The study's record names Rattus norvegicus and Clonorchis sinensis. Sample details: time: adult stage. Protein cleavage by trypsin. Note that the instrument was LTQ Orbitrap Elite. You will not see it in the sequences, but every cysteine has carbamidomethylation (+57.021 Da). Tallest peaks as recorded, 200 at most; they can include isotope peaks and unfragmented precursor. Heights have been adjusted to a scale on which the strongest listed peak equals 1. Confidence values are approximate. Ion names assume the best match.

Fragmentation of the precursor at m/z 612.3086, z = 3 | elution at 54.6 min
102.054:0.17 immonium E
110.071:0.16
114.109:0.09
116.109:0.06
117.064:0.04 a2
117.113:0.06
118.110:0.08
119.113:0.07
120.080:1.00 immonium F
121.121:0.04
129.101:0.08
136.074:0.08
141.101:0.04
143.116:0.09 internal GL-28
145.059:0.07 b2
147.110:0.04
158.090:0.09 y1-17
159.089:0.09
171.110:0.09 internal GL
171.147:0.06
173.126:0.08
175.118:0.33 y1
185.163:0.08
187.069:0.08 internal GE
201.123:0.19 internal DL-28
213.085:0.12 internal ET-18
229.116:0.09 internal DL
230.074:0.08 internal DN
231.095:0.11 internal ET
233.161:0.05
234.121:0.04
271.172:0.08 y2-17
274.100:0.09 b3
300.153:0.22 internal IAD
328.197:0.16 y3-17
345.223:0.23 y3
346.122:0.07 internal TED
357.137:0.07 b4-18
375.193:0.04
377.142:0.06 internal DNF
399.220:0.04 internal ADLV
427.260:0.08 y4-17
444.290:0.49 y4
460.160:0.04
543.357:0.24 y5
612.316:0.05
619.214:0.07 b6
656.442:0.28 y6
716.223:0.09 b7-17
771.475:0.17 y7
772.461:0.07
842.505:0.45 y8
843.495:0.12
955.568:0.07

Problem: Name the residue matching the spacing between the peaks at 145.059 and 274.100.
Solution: The residue mass of glutamate (E) is 129.043, which matches the gap of 129.041.

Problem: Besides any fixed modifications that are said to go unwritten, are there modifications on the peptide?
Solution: No, none.

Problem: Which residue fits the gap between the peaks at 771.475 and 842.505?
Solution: The gap equals 71.030 and corresponds to alanine (A), which has a residue mass of 71.037.

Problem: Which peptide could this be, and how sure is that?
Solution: SGETEDNFIADLVVGLR - confident

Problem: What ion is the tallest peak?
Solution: At m/z 120.080: immonium F, corresponding to the immonium ion of phenylalanine.

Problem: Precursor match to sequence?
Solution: Using the theoretical m/z of 612.3109, one obtains an error of -3.7 ppm.

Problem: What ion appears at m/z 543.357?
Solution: The peak at m/z 543.357 belongs to y5, i.e. the last 5 residues (VVGLR), charge 1+.